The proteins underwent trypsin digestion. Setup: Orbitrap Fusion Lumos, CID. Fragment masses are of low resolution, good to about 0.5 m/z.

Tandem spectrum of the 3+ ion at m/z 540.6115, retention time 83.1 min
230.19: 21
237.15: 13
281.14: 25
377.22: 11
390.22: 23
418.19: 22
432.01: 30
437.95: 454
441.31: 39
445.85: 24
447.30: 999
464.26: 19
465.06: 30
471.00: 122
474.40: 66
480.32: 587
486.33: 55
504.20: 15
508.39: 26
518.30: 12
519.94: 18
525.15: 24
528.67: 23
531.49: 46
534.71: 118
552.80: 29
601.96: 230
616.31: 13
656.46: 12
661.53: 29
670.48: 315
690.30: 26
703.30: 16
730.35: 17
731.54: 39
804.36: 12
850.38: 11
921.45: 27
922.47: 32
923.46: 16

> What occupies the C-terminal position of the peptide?
Tyrosine (Y).

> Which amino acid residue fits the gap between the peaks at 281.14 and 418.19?
The gap comes to 137.05. The residue that fits is histidine (H), residue mass 137.06.

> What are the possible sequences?
  (+229.16)-GC(+57.02)GPEK(+229.16)DHVY (0.95)

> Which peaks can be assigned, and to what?
y2 281.14, y3 418.19, y5^2+ 445.85, b2 447.30, b9^3+ 480.32, b3-H2O 486.33, prec-H2O^3+ 534.71, b7^2+ 601.96, b8-H2O^2+ 661.53, b8^2+ 670.48, b5 730.35

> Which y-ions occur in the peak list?
y2, y3 and y5.